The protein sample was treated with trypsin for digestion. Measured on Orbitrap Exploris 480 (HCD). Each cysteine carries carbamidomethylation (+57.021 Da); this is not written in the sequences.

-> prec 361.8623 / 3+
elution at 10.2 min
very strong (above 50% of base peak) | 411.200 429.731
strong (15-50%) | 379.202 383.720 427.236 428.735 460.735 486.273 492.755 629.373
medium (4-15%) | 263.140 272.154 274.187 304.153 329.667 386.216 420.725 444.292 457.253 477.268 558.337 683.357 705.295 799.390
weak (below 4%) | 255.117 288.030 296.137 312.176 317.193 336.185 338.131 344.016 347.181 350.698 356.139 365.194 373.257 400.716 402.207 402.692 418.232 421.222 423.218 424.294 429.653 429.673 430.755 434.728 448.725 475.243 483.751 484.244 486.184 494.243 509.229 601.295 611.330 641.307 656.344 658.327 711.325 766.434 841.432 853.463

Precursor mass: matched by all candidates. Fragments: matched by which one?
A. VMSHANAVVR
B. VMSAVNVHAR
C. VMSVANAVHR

Selected: A, VMSHANAVVR. For the b and y ions, the match counts are 11 for A, 5 for B and 6 for C.

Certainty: high, 99%
Fragment ions:
274.187  y2
296.137  int SHA
338.131  int MSH-H2O
356.139  int MSH
373.257  y3
383.720  y7++
418.232  y8-H2O++
427.236  y8++
444.292  y4
483.751  y9-H2O++
484.244  y9-NH3++
492.755  y9++
558.337  y5
629.373  y6
711.325  b7
766.434  y7
853.463  y8